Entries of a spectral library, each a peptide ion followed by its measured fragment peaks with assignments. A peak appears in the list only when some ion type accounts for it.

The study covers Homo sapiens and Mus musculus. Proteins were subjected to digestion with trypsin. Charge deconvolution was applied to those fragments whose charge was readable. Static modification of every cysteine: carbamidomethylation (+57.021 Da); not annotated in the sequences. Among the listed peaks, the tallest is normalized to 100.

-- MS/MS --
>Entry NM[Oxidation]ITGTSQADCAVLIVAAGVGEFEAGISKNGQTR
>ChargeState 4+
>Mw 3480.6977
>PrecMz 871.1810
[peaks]
262.084 / 11 [b2+]
375.169 / 6 [b3+]
476.214 / 5 [b4+]
790.414 / 6 [y7+]
849.379 / 3 [b8+]
960.520 / 5 [y9+]
1031.549 / 5 [y10+]
1160.595 / 4 [y11+]
1195.467 / 8 [b11+]
1266.502 / 12 [b12+]
1347.566 / 5 [b13-H2O+]
1365.569 / 53 [b13+]
1436.713 / 5 [y13+]
1478.653 / 41 [b14+]
1493.723 / 31 [y14+]
1649.815 / 100 [y16+]
1690.797 / 8 [b16+]
1720.852 / 63 [y17+]
1791.887 / 76 [y18+]
1890.956 / 86 [y19+]
2004.040 / 57 [y20+]
2117.125 / 50 [y21+]
2216.205 / 8 [y22+]
Estimated probability: 98%

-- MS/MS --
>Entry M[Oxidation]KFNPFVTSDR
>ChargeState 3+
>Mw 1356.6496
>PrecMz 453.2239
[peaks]
120.080 / 41 [F immonium]
158.091 / 3 [y1-NH3+]
175.118 / 20 [y1+]
309.137 / 3 [b5-NH3++]
411.210 / 3 [y7++]
478.223 / 85 [y4+]
520.215 / 3 [b4-NH3+]
537.245 / 62 [b4+]
577.290 / 100 [y5+]
634.299 / 14 [b5+]
724.358 / 6 [y6+]
781.366 / 11 [b6+]
Estimated probability: 99%